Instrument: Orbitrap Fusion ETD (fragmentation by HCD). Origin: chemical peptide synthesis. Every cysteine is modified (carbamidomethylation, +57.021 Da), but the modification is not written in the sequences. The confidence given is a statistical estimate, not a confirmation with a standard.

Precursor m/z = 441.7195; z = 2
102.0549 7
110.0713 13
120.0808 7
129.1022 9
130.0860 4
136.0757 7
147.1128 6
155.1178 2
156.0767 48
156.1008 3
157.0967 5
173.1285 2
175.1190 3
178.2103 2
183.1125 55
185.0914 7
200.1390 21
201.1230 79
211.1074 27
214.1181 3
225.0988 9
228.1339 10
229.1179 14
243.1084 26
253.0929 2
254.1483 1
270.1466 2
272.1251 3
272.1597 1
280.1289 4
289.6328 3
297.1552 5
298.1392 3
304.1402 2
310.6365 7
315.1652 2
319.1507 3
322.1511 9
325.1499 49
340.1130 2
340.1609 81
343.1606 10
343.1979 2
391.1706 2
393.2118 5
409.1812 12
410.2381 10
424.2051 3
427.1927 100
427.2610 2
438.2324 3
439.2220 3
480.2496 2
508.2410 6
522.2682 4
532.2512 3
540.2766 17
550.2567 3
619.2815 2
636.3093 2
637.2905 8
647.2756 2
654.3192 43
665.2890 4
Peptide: EVNISPSH
Reliability: secure
Not ruled out: n/a
Mods: none | Chemical formula: C37H59N11O14 | Precursor mass error: +0.2 ppm | Matched intensity: 78% | Backbone bonds with an ion: 6 of 7 | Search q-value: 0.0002 | Cleavage: one end was not made by the enzyme
Ion assignments:
102.0549 a1
110.0713 immonium H
156.0767 y1
157.0967 internal SP-CO
185.0914 internal SP
200.1390 internal NI-CO
201.1230 a2
211.1074 b2-H2O
214.1181 internal VN
225.0988 y2-H2O
228.1339 internal NI
229.1179 b2
243.1084 y2
272.1251 internal SPS
315.1652 a3
319.1507 y6-NH3²⁺
322.1511 y3-H2O
325.1499 b3-H2O
340.1609 y3
343.1606 b3
409.1812 y4-H2O
427.1927 y4
438.2324 b4-H2O
439.2220 b4-NH3
522.2682 y5-H2O
540.2766 y5
636.3093 y6-H2O
637.2905 y6-NH3
654.3192 y6